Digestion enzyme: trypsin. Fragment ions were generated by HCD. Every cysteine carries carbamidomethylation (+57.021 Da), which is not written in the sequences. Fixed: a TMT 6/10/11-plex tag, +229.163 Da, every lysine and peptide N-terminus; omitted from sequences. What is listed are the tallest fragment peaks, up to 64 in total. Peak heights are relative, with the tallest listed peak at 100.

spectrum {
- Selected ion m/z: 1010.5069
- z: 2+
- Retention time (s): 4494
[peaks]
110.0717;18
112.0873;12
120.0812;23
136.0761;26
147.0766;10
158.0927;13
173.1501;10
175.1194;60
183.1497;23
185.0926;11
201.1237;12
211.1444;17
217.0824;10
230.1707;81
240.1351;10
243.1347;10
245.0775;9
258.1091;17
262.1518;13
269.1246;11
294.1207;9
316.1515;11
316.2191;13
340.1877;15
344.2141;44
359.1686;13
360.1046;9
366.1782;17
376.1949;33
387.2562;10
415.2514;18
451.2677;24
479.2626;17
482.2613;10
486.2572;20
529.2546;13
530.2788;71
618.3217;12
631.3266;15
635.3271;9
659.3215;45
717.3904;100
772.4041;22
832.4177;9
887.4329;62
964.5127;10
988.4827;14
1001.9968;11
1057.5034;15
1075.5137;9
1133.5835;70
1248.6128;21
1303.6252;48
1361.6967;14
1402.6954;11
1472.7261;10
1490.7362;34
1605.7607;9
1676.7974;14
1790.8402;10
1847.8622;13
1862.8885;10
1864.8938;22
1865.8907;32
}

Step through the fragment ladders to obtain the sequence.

Neutral mass 2018.999 Da (precursor m/z 1010.5069, 2+).

y series from the C-terminal end, starting value H2O + H+ (19.018):
y1 175.1194: +156.1016 = R
y2 262.1518: +87.0324 = S
y3 376.1949: +114.0431 = N
y5 618.3217: +242.1268 = a gap that could be E + L/I
y6 717.3904: +99.0687 = V
y7 832.4177: +115.0273 = D
y(n) 1133.5835: +301.1658 = an open gap
y(n) 1248.6128: +115.0293 = D
y(n) 1361.6967: +113.0839 = L/I
y(n) 1490.7362: +129.0395 = E
y(n) 1605.7607: +115.0245 = D
y(n) 1676.7974: +71.0367 = A
Last y -> MH+ (whole peptide): 343.21 = N with the terminal +229.16

b ions read from the N-terminal end; the starting point is a proton (1.007):
b1 344.2141: +343.2068 = N with the terminal +229.16
b2 415.2514: +71.0373 = A
b3 530.2788: +115.0274 = D
b4 659.3215: +129.0427 = E
b5 772.4041: +113.0826 = L/I
b6 887.4329: +115.0288 = D
b7 988.4827: +101.0498 = T
b8 1075.5137: +87.0310 = S
b10 1303.6252: +228.1115 = a gap that could be D + L/I, or E + V, or M + P
b11 1402.6954: +99.0702 = V

b 1075.5137 plus y 832.4177 differs from the neutral mass plus two protons by 113.08 = L/I

From these steps alone: NADELDTSLDV[242.1268]NSR. Leu and Ile weigh the same, so both are written L.

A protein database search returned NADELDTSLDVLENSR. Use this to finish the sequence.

The gap of 242.1268 is LE, calculated 242.127.
Whole peptide: calculated 2018.996 Da, measured 2018.999.

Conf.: near certain
Interpreted peaks:
m/z 175.1194: y1
m/z 262.1518: y2
m/z 376.1949: y3
m/z 618.3217: y5
m/z 717.3904: y6
m/z 832.4177: y7
m/z 1133.5835: y10
m/z 1248.6128: y11
m/z 1361.6967: y12
m/z 1490.7362: y13
m/z 1605.7607: y14
m/z 1676.7974: y15
m/z 344.2141: b1
m/z 415.2514: b2
m/z 530.2788: b3
m/z 659.3215: b4
m/z 772.4041: b5
m/z 887.4329: b6
m/z 988.4827: b7
m/z 1075.5137: b8
m/z 1303.6252: b10
m/z 1402.6954: b11
m/z 158.0927: y1-NH3
m/z 359.1686: y3-NH3
m/z 1472.7261: y13-H2O
m/z 1057.5034: b8-H2O
m/z 316.2191: a1
m/z 387.2562: a2
m/z 631.3266: a4
m/z 1001.9968: prec-NH3 2+
m/z 201.1237: internal SL
m/z 217.0824: internal DT
m/z 243.1347: internal EL
m/z 245.0775: internal DE
m/z 316.1515: internal SLD
m/z 112.0873: imm R-NH3
m/z 230.1707: whole tag